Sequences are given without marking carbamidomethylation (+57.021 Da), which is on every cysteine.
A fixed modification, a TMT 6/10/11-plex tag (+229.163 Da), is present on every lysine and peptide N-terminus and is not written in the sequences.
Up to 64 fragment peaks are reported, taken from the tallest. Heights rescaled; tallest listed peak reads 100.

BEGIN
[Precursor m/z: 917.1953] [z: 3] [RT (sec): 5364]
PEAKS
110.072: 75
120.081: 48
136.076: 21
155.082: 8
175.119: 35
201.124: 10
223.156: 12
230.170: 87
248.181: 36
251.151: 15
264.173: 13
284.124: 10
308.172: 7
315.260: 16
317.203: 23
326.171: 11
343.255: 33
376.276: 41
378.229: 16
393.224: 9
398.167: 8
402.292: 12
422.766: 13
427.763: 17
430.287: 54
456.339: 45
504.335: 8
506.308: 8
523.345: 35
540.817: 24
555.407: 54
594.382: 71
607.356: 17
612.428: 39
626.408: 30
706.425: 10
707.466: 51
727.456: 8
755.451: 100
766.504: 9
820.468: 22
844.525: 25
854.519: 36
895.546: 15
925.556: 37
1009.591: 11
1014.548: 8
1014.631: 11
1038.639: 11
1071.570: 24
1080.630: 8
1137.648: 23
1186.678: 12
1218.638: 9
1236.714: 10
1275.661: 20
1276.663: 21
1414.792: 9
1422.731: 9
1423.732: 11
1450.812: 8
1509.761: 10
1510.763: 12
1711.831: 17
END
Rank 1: ILVGPGENAGVVDLGDGLHLAFK (very strong, 99%)
Mods: only the fixed ones
Molecular formula: C120[13C]8H207N29[15N]2O35
Calculated mass: 2748.5580 Da
Explained intensity: 53%
Backbone bonds with an ion: 19 of 22
From protein: Phosphoribosylformylglycinamidine synthase subunit PurL (purL, Q55041)
Protein's organism: Synechococcus elongatus
Observed mass: 2748.564 Da
Residues the ladder does not order: P5-G6, G15-D16, G17-L18
Interpreted peaks: 110.072 is imm(H); 120.081 is imm(F); 155.082 is int(GP); 223.156 is int(LH-28); 230.170 is intact tag; 251.151 is int(LH); 284.124 is int(PGE); 308.172 is int(GLH); 315.260 is a1; 343.255 is b1; 376.276 is y1; 398.167 is int(PGEN); 422.766 is y5^2; 456.339 is b2; 523.345 is y2; 555.407 is b3; 594.382 is y3; 612.428 is b4; 707.466 is y4; 766.504 is b6; 844.525 is y5; 895.546 is b7; 1009.591 is b8; 1014.631 is y7; 1080.630 is b9; 1137.648 is b10; 1186.678 is y9; 1236.714 is b11; 1414.792 is y11; 1450.812 is b13
Probably mixed in: SLPVEVALSNSFGFGGHNVTLAFR, 3+, precursor 916.83. Ions: 175.119 is y1; 393.224 is y3; 430.287 is b2; 506.308 is y4; 607.356 is y5; 626.408 is b4; 706.425 is y6; 755.451 is b5; 820.468 is y7; 854.519 is b6; 925.556 is b7; 1014.548 is y9; 1038.639 is b8; 1071.570 is y10; 1218.638 is y11; 1275.661 is y12; 1422.731 is y13; 1509.761 is y14

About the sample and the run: The sample was prepared from Synechococcus elongatus PCC 7942 = FACHB-805. The study installs and optimizes an orthogonal degron system for inducible, controlled protein degradation in the cyanobacterium Synechococcus elongatus PCC 7942. Proteome-wide effects were assessed by TMT-labelled quantitative proteomics comparing uninduced cultures with cultures induced for 2 h and 4 h, three replicates each, all multiplexed in one run. The sample: strain: PCC 7942; method: TMT labelling, nanoLC-MS/MS Q Exactive HF-X, HCD DDA; mixed conditions: uninduced, 2 h induced, 4 h induced degron system (3 replicates each). Enzyme used for proteolysis: trypsin.